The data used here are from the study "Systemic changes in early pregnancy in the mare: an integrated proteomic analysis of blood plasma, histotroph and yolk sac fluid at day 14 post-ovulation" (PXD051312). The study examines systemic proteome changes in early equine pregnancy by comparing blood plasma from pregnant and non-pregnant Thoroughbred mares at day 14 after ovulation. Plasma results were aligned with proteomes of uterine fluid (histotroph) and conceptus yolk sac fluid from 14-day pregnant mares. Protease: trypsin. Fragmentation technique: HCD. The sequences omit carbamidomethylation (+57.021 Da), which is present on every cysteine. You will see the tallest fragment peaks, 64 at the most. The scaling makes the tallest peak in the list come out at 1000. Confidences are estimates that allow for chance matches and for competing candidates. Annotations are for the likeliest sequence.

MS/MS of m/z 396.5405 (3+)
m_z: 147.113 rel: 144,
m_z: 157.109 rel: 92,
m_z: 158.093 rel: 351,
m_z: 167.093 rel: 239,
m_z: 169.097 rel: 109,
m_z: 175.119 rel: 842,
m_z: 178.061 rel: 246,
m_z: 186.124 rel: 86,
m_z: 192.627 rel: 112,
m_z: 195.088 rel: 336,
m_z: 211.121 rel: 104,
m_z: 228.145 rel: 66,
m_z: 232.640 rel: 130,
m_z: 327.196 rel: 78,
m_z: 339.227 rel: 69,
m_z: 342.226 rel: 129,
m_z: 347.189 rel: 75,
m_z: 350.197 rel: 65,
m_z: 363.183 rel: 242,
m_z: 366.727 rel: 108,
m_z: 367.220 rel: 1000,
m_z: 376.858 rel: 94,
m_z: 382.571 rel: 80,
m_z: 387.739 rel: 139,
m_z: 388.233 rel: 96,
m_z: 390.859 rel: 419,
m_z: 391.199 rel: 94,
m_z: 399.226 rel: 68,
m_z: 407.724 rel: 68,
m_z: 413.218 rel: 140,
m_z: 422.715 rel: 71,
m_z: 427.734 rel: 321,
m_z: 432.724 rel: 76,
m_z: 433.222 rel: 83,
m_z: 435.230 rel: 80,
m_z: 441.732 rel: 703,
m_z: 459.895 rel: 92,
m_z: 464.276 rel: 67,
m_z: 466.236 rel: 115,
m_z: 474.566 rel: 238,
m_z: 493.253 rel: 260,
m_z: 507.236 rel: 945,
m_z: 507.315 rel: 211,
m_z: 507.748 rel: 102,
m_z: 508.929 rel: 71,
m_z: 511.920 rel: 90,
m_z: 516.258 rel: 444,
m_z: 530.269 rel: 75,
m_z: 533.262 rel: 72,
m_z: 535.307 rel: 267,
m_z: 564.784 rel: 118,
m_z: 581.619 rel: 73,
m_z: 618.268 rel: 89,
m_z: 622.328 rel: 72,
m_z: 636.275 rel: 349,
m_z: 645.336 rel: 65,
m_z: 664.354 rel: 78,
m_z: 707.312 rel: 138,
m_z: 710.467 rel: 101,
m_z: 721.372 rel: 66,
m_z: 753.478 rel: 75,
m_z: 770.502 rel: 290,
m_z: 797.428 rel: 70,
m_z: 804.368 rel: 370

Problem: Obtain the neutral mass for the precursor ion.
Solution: Mass (neutral) 1186.600 Da, computed as (m/z − 1.00728) × 3.

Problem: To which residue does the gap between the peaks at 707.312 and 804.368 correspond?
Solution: Observed difference: 97.056. Matching residue: proline (P). Residue mass: 97.053.

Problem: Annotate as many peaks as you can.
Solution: 175.119 is y1 +R; 363.183 is y3 +GM; 507.236 is y5 +GS; 636.275 is y6 +E; 707.312 is y7 +A; 804.368 is y8 +P; 516.258 is y10++ +AR; 228.145 is b2 +RA; 192.627 is b3++ +R; 413.218 is b8++; 441.732 is b9++ +G; 157.109 is y1-H2O; 158.093 is y1-NH3; 618.268 is y6-H2O; 507.748 is y10-NH3++; 211.121 is b2-NH3; 367.220 is b3-NH3; 464.276 is b4-NH3; 232.640 is b4-NH3++; 535.307 is b5-NH3; 664.354 is b6-NH3; 721.372 is b7-NH3; 432.724 is b9-H2O++; 433.222 is b9-NH3++; 390.859 is precursor-NH3+++; 169.097 is int(PA)

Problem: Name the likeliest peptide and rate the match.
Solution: RARPAEGSGMR (99%)

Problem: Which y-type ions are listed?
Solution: y1, y3, y5, y6, y7, y8 and y10.

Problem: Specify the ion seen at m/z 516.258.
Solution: m/z 516.258 is labelled y10++, which refers to the last 10 residues (ARPAEGSGMR), charge 2+.

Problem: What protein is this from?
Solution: Deoxyuridine 5'-triphosphate nucleotidohydrolase (DUT, A0A3Q2H2S3), residues 83 to 93.